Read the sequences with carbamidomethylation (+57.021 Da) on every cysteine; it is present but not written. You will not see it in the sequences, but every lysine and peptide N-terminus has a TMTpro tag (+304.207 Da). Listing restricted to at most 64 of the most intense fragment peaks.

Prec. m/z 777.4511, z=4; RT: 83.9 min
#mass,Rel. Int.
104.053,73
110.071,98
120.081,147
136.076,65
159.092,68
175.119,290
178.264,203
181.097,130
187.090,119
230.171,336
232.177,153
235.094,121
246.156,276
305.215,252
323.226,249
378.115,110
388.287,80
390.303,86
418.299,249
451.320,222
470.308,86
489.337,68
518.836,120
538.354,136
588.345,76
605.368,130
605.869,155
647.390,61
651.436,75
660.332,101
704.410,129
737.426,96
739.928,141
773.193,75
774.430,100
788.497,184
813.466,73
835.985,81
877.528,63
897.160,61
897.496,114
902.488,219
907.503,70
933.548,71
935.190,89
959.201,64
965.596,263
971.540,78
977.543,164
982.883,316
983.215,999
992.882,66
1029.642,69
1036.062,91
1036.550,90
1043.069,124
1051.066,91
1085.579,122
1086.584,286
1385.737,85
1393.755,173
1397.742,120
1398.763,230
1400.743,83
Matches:
1) IAKDEGANAFFKGAWSNVLR - 0.99
Modifications: only the fixed ones
Precursor error: +6.7 ppm
Protein: ADP/ATP translocase 1 (Slc25a4, P48962)
Location: 261-280
Residues the ladder does not order: K3-D4, G6-A7, F11-K12, G13-A14, S16-L19
Peak annotations:
mz,ion
175.12,y1
305.22,whole tag
418.30,b1
902.49,y8
120.08,F immonium
739.93,b9 2+
704.41,b8 2+
518.84,b4 2+
897.50,y19 3+ 13C
774.43,y6
1036.06,y16 2+
390.30,a1
971.54,y15 2+
588.35,y5
773.19,parent-NH3 4+
813.47,b10 2+
907.50,y13 2+
489.34,b2
159.09,W immonium
647.39,b7 2+
897.16,y19 3+

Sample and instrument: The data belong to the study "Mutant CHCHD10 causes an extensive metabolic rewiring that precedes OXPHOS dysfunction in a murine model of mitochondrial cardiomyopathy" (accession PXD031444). Source organism: Mus musculus. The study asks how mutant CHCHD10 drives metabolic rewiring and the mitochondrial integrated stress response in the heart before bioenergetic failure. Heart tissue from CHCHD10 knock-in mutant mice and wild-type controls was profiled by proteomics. The sample: material: heart. The enzyme used for digestion was trypsin. The mass spectrometer used was Orbitrap Fusion Lumos, with HCD as the fragmentation method.